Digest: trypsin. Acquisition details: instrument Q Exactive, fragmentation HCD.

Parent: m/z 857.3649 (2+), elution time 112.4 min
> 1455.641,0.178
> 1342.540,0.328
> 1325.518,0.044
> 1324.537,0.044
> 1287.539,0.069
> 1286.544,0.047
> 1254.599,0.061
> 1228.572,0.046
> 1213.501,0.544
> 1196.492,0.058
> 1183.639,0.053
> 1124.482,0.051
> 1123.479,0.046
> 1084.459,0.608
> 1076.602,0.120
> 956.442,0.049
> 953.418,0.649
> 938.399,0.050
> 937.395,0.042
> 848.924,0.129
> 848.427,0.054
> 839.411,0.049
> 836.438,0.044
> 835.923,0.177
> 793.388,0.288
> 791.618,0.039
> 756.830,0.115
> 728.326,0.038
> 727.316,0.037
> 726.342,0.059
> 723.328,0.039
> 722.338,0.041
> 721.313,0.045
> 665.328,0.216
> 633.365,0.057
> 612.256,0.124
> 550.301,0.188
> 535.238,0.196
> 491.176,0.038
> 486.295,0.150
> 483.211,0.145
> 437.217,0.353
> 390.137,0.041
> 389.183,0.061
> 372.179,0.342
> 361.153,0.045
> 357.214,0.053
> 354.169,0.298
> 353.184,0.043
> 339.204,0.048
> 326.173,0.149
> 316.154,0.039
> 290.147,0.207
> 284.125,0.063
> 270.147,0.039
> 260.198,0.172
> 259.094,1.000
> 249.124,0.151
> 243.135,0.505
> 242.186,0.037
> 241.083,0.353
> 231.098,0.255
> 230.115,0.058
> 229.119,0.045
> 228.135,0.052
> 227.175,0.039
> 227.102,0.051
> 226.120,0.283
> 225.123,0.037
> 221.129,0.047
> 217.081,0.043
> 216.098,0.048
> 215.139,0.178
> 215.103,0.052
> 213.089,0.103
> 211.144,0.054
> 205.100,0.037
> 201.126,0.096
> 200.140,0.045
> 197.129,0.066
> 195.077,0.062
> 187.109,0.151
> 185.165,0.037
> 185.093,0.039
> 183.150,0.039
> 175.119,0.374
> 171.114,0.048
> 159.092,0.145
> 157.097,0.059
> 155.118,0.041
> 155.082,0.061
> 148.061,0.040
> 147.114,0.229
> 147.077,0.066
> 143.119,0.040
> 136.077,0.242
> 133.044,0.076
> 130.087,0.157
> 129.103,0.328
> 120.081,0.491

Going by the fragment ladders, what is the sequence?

Charge 2+ and m/z 857.3649 put the neutral mass of the precursor at 1712.715 Da.

From the C-terminus, the y series, with water plus one proton (19.018) as its origin:
y1 175.119: +156.101 = R
y2 290.147: +115.028 = D
y3 437.217: +147.070 = F
y4 550.301: +113.084 = L/I
y5 665.328: +115.027 = D
y6 793.388: +128.060 = Q
y7 953.418: +160.030 = C(+57.02)
y8 1084.459: +131.041 = M
y9 1213.501: +129.042 = E
y10 1342.540: +129.039 = E
y11 1455.641: +113.101 = L/I
Step from the final y ion to the whole peptide (MH+): 258.08 = a mass that would fit E + E

For the b series, read from the N-terminus and start from a proton (1.007):
b2 259.094: +258.087 = a mass that would fit E + E
b3 372.179: +113.085 = L/I

Reading, N- to C-terminus: [258.087]LEEMC[+57.0215]QDLFDR (unresolved stretches are given as masses). Leu and Ile weigh the same, so both are written L.

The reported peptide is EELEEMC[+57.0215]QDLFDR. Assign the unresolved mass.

Gap 258.087 -> EE (258.085)
The whole peptide comes to 1712.702 Da, against 1712.715 measured.

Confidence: 0.99
Assignments:
120.081  F immonium
133.044  C(cam) immonium
175.119  y1
201.126  int. DL-CO
215.139  int. EL-CO
225.123  int. EL-H2O
229.119  int. DL
231.098  a2
241.083  b2-H2O
243.135  int. EL
259.094  b2
290.147  y2
354.169  b3-H2O
372.179  b3
390.137  int. EEM
437.217  y3
483.211  b4-H2O
550.301  y4
612.256  b5-H2O
665.328  y5
793.388  y6
953.418  y7
1084.459  y8
1213.501  y9
1324.537  y10-H2O
1325.518  y10-NH3
1342.540  y10
1455.641  y11